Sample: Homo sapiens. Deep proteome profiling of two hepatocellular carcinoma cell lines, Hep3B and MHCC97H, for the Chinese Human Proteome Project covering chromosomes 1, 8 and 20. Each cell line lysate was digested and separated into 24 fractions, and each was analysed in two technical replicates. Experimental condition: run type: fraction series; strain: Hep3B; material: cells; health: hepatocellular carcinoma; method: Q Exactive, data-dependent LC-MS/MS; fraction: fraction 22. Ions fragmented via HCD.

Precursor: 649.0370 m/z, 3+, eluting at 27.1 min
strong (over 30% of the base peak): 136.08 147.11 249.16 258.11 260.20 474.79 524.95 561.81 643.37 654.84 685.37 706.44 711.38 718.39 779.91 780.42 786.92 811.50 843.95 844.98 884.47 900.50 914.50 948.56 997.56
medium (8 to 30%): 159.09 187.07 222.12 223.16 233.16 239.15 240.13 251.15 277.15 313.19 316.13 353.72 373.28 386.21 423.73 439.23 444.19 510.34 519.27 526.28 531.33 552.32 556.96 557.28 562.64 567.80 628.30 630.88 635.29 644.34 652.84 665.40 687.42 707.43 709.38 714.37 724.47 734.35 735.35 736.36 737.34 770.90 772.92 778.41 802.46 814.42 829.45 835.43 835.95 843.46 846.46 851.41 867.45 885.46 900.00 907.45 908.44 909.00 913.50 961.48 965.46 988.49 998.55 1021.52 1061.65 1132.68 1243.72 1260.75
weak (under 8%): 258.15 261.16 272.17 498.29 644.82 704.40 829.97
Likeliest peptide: KQEWIQAIHSTIHLLK
Confidence: confident
Mods: none
Elemental formula: C90H145N25O23
Matched intensity: 50%
Bonds covered: 14 of 15
Species: Homo sapiens
Neutral mass: 1944.089 Da
Residues whose order the peaks leave open: T11-I12
Annotation: 948.56 y8 | 811.50 y7 | 260.20 y2 | 147.11 y1 | 786.92 b13^2 | 474.79 y8^2 | 900.50 y15-NH3^2 | 884.47 b7 | 643.37 precursor-NH3^3 | 844.98 y14^2 | 685.37 b5 | 997.56 b8 | 258.11 internal-QE | 718.39 b12^2 | 900.00 b15^2 | 652.84 b11-H2O^2 | 510.34 y4 | 843.46 b14^2 | 239.15 b2-H2O | 240.13 b2-NH3 | 709.38 b12-H2O^2 | 1132.68 y10 | 1061.65 y9 | 567.80 b9^2 | 373.28 y3 | 251.15 internal-IH | 444.19 internal-QEW | 159.09 immonium W | 687.42 y12^2 | 724.47 y6 | 1260.75 y11 | 909.00 y15^2 | 778.41 b13-NH3^2 | 223.16 internal-IH-CO | 707.43 y6-NH3 | 316.13 internal-EW | 1243.72 y11-NH3 | 313.19 internal-IQA | 630.88 y11^2 | 386.21 b3 | 439.23 internal-IHST | 531.33 y9^2